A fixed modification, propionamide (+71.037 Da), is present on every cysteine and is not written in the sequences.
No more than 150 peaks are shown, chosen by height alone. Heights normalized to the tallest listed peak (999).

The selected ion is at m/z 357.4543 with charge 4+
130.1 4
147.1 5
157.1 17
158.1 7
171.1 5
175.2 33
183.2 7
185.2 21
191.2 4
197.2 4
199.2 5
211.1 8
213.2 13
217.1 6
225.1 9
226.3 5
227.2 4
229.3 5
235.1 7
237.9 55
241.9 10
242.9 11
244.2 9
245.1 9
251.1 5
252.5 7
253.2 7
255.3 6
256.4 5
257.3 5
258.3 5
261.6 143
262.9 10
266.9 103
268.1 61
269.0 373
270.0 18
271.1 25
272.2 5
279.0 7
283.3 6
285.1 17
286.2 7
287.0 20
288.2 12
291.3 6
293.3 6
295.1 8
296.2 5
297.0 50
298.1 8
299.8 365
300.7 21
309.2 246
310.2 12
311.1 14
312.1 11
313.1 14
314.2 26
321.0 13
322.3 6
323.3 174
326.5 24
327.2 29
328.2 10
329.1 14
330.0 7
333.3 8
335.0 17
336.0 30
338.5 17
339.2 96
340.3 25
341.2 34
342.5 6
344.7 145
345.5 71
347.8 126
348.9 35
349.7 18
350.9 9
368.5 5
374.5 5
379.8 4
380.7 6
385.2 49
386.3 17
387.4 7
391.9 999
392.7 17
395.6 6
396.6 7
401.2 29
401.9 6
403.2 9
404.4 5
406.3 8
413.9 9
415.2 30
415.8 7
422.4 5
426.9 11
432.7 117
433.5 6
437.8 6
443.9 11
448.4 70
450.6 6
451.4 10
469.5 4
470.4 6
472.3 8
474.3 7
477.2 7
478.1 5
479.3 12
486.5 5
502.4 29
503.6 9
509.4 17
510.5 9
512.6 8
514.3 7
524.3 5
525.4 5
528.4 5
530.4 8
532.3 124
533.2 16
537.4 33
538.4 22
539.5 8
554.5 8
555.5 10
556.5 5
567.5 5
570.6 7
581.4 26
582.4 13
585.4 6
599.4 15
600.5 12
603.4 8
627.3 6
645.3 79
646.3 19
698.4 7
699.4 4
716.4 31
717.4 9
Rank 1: MRDELALGRPLR
Match confidence: very strong
Molecular formula: C60H107N21O17S
Calculated mass: 1425.7875 Da
Observed mass: 1425.788 Da
Order taken from the database: R2-E4, G8-L11
Fragment assignments: y7(2+) 391.9; y5(2+) 299.8; b5(2+) 323.3; y7(3+) 261.6; b4 532.3; y11(3+) 432.7; b4(2+) 266.9; b5 645.3; y8(2+) 448.4; y1 175.2; b6 716.4; b7(2+) 415.2; y5-17 581.4; b5 isotope 646.3; b4 isotope 533.2; y5-17 isotope 582.4; b6 isotope 717.4

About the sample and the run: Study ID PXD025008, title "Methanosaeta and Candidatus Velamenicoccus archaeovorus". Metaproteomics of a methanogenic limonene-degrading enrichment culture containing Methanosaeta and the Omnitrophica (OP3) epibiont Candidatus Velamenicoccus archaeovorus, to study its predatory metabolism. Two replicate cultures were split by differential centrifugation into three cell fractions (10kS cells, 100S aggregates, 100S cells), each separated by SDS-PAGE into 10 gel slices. The sample: run type: fraction series; organism: Methanosaeta and Candidatus Velamenicoccus archaeovorus (enrichment culture); material: cells; medium: methanogenic medium with limonene as carbon source; extract: 10 000 S pellet (10kS cells); fraction: gel slice 02. Digestion of the proteins employed trypsin. The measurements used LTQ Orbitrap Velos as the mass spectrometer and CID for fragmentation. Fragment masses are of low resolution, good to about 0.5 m/z.